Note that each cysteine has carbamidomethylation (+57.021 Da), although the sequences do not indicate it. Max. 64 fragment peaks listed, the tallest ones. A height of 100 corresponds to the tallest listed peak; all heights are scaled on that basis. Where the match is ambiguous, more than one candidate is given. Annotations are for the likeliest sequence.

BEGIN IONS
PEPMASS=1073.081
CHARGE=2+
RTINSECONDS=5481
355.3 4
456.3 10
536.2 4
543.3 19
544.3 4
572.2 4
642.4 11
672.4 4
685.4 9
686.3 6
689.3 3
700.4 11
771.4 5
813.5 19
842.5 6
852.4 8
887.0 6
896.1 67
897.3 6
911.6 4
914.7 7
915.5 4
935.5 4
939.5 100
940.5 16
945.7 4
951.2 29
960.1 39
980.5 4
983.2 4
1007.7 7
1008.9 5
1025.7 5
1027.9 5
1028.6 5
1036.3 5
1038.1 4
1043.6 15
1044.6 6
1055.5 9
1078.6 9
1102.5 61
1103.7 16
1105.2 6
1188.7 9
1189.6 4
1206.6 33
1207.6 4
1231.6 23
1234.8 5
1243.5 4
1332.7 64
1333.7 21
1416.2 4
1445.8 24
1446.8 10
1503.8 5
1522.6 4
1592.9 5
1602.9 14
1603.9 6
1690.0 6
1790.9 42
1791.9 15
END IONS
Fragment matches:
456.3,y4
543.3,y5 +S
642.4,y6 +V
771.4,y7 +E
842.5,y8 +A
939.5,y9 +P
1102.5,y10 +Y
1231.6,y11 +E
1332.7,y12 +T
1445.8,y13 +I
1592.9,y14 +F
1790.9,y16 +PT
896.1,y16++
960.1,y17++ +Q
355.3,b3 +LIQ
700.4,b6 +PTF
813.5,b7 +I
914.7,b8 +T
1043.6,b9 +E
1206.6,b10 +Y
1503.8,b13 +PAE
1602.9,b14 +V
1690.0,b15 +S
887.0,y16-H2O++
951.2,y17-H2O++
536.2,b5-NH3
1025.7,b9-H2O
1188.7,b10-H2O
672.4,a6
544.3,y5 M+1
915.5,b8 M+1
940.5,y9 M+1
1044.6,b9 M+1
1103.7,y10 M+1
1207.6,b10 M+1
1333.7,y12 M+1
1446.8,y13 M+1
1603.9,b14 M+1
1791.9,y16 M+1
Candidate peptides:
1. LIQPTFITEYPAEVSPLAR: 0.99
Modified residues: none
Chemical formula: C100H157N23O29
Share of listed intensity explained: 85%
Cleavages seen: 13 of 18
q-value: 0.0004
Precursor neutral mass: 2144.147 Da
Peptide ends: one end was not made by the enzyme
Order not shown by the fragments: P4-T5, P16-R19

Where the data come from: The origin of the sample is Escherichia coli. The sample: method: C18 nanoLC, Orbitrap Fusion Lumos, positive mode, DDA CID. The sample was digested using trypsin. The spectra were recorded with CID fragmentation. Expect fragment mass errors of up to 0.5 m/z.